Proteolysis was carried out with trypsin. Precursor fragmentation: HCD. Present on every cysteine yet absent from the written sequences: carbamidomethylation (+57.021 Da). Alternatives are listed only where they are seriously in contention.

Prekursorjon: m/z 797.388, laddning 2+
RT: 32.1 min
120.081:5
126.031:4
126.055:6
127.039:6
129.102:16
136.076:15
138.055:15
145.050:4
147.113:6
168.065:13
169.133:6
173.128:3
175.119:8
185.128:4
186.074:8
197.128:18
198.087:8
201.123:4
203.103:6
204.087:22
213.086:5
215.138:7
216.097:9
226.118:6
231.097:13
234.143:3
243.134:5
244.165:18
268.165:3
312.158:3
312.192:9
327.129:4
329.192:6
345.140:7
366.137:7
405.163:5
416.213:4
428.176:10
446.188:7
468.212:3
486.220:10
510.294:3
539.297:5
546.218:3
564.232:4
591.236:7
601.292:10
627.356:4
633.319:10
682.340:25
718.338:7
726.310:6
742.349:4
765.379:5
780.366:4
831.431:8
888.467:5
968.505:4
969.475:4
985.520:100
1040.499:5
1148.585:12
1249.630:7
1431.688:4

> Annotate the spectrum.
120.08 (imm F), 136.08 (imm Y), 175.12 (y1), 198.09 (internal NT-H2O), 203.10 (a2), 213.09 (b2-H2O), 216.10 (internal NT), 231.10 (b2), 327.13 (b3-H2O), 329.19 (y3), 345.14 (b3), 428.18 (b4-H2O), 446.19 (b4), 591.24 (b5-H2O), 627.36 (y6), 682.34 (y12 2+), 888.47 (y8), 985.52 (y9), 1148.59 (y10), 1249.63 (y11)

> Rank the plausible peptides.
TENTYPNFQAVGPR (very strong)

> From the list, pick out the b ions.
b2, b3 and b4.

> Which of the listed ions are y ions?
y1, y3, y6, y8, y9, y10, y11 and y12.

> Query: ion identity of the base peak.
Peak m/z 985.520 -> y9: the last 9 residues (PNFQAVGPR), charge 1+.